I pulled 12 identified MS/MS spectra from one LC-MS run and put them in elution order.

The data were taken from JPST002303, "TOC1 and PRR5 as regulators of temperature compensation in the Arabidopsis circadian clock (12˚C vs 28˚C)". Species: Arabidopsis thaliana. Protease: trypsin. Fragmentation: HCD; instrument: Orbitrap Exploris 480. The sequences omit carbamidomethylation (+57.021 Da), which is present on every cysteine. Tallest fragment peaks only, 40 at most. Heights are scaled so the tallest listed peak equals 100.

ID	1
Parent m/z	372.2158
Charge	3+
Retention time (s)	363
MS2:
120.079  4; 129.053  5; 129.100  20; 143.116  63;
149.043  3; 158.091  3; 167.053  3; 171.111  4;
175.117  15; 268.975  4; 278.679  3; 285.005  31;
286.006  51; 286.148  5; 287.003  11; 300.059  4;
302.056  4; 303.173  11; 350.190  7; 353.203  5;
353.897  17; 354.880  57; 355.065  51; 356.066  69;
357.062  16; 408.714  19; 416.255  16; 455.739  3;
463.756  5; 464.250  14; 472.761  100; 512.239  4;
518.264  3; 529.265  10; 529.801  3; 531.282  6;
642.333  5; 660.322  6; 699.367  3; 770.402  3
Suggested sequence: GLKREDIQR
Estimated confidence: 0.99
Not ruled out: -
Modifications: none
Mass error: +0.1 ppm
Bond coverage: 8 of 8
Neutral mass: 1113.626 Da
What each peak is:
ion	m/z
a2	143.116
y1-NH3	158.091
b2	171.111
y1	175.117
y2-NH3	286.148
y2	303.173
b6^2+	350.190
y8^3+	353.203
y6^2+	408.714
y3	416.255
y7-H2O^2+	463.756
y7-NH3^2+	464.250
y7^2+	472.761
int. KRED	529.265
y4	531.282
y5	660.322
b6	699.367

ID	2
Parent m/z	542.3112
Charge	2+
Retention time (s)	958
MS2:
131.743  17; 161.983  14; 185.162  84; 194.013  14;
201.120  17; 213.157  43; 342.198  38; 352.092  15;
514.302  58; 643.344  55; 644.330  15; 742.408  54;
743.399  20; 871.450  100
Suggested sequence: VIEVEGPRGK
Estimated confidence: 0.90
Not ruled out: -
Modifications: none
Mass error: -0.5 ppm
Bond coverage: 4 of 9
Neutral mass: 1082.608 Da
What each peak is:
ion	m/z
a2	185.162
b2	213.157
b3	342.198
y5	514.302
y6	643.344
y7	742.408
y8	871.450

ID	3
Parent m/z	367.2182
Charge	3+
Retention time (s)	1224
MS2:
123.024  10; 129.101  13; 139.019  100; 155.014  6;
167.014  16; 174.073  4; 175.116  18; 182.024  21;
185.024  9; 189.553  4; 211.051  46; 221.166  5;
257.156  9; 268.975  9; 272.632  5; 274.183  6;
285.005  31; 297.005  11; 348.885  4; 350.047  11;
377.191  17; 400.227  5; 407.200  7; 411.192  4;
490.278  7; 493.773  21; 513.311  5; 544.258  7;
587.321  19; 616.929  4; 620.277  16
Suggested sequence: IKRDPLAMR
Estimated confidence: 0.99
Not ruled out: -
Modifications: none
Mass error: -0.4 ppm
Bond coverage: 5 of 8
Taxon: Arabidopsis thaliana
Neutral mass: 1098.633 Da
What each peak is:
ion	m/z
y1	175.116
b4^2+	257.156
y3	377.191
y4	490.278
y8^2+	493.773
b4	513.311
y5	587.321

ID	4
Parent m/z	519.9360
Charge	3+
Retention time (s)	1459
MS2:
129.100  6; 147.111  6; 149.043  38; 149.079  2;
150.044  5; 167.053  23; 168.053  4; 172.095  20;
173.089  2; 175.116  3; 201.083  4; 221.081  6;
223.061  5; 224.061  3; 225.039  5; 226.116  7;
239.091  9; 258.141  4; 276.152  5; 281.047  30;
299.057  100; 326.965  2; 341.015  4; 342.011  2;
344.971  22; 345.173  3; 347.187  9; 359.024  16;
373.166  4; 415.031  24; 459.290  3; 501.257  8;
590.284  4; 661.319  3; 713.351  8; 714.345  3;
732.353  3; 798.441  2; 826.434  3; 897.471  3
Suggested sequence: IAERDAGLAASQAER
Estimated confidence: 0.90
Not ruled out: -
Modifications: none
Mass error: -2.9 ppm
Bond coverage: 5 of 14
Neutral mass: 1556.786 Da
What each peak is:
ion	m/z
y1	175.116
y5	590.284
y6	661.319
b7	713.351
y7-H2O	714.345
y7	732.353
a8	798.441
b8	826.434
b9	897.471

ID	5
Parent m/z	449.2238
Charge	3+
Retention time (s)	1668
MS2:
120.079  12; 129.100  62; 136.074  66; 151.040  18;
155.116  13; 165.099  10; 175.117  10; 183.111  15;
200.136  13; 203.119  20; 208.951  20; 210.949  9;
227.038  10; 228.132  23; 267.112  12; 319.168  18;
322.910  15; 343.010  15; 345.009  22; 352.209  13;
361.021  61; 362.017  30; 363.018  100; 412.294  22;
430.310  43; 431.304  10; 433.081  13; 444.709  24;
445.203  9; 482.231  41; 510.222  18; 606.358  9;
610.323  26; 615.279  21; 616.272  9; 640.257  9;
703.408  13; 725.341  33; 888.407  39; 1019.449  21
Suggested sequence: VQVMYDKYSGR
Estimated confidence: 0.99
Not ruled out: -
Modifications: none
Mass error: -0.0 ppm
Bond coverage: 7 of 10
Neutral mass: 1344.650 Da
What each peak is:
ion	m/z
imm(Y)	136.074
y1	175.117
a2	200.136
b2	228.132
y3	319.168
y7^2+	444.709
y4	482.231
y5	610.323
y10-NH3^2+	615.279
y7	888.407
y8	1019.449

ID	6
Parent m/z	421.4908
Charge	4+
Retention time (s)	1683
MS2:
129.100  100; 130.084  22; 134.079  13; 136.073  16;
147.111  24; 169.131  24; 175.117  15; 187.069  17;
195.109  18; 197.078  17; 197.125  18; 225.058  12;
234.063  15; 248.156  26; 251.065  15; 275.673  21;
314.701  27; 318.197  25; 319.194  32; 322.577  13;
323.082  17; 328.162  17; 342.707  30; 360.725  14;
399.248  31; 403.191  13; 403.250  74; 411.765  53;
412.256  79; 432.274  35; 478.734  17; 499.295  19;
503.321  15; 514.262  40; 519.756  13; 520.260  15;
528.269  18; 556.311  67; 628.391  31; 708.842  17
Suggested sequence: ERVEKGEQVPVIATK
Estimated confidence: 0.90
Not ruled out: -
Modifications: none
Mass error: -1.3 ppm
Bond coverage: 7 of 14
Neutral mass: 1681.934 Da
What each peak is:
ion	m/z
y1-H2O	129.100
y1-NH3	130.084
y1	147.111
y2	248.156
y6^2+	314.701
y3	319.194
y4	432.274
b8^2+	478.734
b4	514.262
b9-NH3^2+	519.756
b9-NH3^2+ M+1	520.260
b9^2+	528.269
y6	628.391

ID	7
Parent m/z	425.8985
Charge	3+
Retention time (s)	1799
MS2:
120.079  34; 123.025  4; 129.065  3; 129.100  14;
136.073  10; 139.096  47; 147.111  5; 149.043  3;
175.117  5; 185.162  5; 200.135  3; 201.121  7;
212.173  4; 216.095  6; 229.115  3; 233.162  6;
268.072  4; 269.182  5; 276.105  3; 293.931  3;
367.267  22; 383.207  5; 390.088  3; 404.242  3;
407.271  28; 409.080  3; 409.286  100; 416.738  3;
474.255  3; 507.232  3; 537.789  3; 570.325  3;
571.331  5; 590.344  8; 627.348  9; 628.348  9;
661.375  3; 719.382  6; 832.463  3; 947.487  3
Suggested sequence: TNLDLESVKEK
Estimated confidence: 0.90
Not ruled out: -
Modifications: none
Mass error: +1.5 ppm
Bond coverage: 7 of 10
Neutral mass: 1274.674 Da
What each peak is:
ion	m/z
y1-H2O	129.100
y1	147.111
b2	216.095
y3	404.242
y7^2+	416.738
y8^2+	474.255
y5	590.344
y6	719.382
y7	832.463
y8	947.487

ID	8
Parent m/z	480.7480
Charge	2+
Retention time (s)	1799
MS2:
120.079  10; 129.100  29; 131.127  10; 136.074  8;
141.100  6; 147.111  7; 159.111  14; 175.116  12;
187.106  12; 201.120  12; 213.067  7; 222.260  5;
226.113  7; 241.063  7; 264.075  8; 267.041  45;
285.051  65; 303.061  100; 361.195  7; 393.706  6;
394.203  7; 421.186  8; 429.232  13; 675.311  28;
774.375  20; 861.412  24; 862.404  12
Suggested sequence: VSVGQEWR
Estimated confidence: 0.99
Not ruled out: -
Modifications: none
Mass error: -1.1 ppm
Bond coverage: 5 of 7
Neutral mass: 959.481 Da
What each peak is:
ion	m/z
a2	159.111
y1	175.116
b2	187.106
y2	361.195
y5	675.311
y6	774.375
y7	861.412

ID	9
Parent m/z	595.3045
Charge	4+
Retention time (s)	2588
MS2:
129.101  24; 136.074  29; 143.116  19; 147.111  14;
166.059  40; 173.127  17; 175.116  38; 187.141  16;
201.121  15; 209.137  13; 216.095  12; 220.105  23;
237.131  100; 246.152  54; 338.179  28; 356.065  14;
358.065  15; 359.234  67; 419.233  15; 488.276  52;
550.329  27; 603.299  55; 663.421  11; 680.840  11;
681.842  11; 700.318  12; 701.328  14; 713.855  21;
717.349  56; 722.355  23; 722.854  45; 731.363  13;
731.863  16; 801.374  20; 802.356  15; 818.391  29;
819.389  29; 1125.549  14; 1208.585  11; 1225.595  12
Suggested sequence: VHTVLISTQHDETVTNDEIAR
Estimated confidence: 0.99
Not ruled out: -
Modifications: none
Mass error: +0.6 ppm
Bond coverage: 14 of 20
Neutral mass: 2377.189 Da
What each peak is:
ion	m/z
int. TV-CO	173.127
y1	175.116
int. TV	201.121
a2	209.137
int. TN	216.095
b2	237.131
y2	246.152
b3	338.179
y3	359.234
b4-H2O	419.233
y4	488.276
b5	550.329
y5	603.299
b6	663.421
b12^2+	680.840
y12^2+	700.318
y6	717.349
b13-H2O^2+	722.355
b13-NH3^2+	722.854
b13^2+	731.363
b13^2+ M+1	731.863
y7-NH3	801.374
y7	818.391
y7 M+1	819.389

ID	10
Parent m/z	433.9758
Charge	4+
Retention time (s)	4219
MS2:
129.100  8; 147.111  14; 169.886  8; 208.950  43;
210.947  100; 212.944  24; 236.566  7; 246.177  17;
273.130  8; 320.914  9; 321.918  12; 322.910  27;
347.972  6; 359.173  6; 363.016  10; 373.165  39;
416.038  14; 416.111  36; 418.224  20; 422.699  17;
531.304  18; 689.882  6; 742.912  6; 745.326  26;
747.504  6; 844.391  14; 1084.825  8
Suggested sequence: HGHNVAEVMNLIGDVK
Estimated confidence: 0.90
Not ruled out: -
Modifications: none
Mass error: +0.8 ppm
Bond coverage: 7 of 15
Neutral mass: 1731.874 Da
What each peak is:
ion	m/z
y1-H2O	129.100
y1	147.111
y2	246.177
b5^2+	273.130
b7^2+	373.165
y4	418.224
b8^2+	422.699
y5	531.304
b7	745.326
b8	844.391

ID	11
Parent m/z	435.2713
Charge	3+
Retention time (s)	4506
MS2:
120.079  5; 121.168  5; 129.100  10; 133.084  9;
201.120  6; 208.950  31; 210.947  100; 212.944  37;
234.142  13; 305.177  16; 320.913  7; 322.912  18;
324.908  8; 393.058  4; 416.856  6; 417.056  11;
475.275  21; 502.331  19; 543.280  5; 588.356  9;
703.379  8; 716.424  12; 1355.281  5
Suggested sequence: KLFLVDLGLASK
Estimated confidence: 0.90
Not ruled out: -
Modifications: none
Mass error: +0.7 ppm
Bond coverage: 4 of 11
Neutral mass: 1302.792 Da
What each peak is:
ion	m/z
imm(F)	120.079
y1-H2O	129.100
y4-NH3^2+	201.120
y2	234.142
y3	305.177
b4	502.331
b6	716.424

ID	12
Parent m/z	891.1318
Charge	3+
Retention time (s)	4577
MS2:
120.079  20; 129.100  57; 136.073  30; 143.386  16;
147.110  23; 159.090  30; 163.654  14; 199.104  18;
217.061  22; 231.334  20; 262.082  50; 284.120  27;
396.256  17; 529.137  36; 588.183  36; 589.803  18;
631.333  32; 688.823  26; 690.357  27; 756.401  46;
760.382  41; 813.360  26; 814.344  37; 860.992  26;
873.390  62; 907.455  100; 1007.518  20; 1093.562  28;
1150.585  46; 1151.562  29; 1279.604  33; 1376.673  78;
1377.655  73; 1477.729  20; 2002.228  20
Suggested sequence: M(+15.99)NPIGKVPVLETPEGSVFESNAIAR
Estimated confidence: 0.90
Not ruled out: -
Modifications: oxidation on M1
Mass error: +1.8 ppm
Bond coverage: 9 of 24
Taxon: Arabidopsis thaliana
Neutral mass: 2670.374 Da
What each peak is:
ion	m/z
imm(F)	120.079
b2	262.082
int. PEG	284.120
int. PIGK	396.256
b7	756.401
y7	760.382
y8	907.455
y10	1093.562
y11	1150.585
y12	1279.604
y13	1376.673
y14	1477.729